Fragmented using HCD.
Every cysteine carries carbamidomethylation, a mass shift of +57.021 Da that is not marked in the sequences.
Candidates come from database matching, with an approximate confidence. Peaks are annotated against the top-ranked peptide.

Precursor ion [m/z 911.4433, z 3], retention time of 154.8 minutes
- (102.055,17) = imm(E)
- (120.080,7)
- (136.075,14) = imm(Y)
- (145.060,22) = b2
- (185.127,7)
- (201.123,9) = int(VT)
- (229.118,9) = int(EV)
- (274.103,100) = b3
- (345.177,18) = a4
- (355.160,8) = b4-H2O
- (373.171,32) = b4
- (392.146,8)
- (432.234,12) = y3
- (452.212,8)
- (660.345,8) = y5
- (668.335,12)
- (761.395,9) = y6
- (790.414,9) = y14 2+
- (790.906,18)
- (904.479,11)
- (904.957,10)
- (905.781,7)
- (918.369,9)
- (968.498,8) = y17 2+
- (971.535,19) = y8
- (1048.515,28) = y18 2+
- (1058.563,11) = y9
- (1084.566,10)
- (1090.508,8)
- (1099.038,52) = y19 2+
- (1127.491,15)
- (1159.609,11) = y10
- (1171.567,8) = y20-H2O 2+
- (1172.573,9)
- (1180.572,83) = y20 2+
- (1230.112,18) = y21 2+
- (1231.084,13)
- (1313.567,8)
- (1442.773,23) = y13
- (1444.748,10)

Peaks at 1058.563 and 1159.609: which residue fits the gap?
For a gap of 101.046, the match is threonine (T), with residue mass 101.048.

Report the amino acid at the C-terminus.
Residue: alanine (A).

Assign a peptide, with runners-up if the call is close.
SGEVYTCQVEHPSVTSPLTVEWRA
Match confidence: confident
Other possibilities: none found

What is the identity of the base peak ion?
m/z 274.103 is identified as b3, representing the first 3 residues (SGE), charge 1+.

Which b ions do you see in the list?
b2, b3 and b4.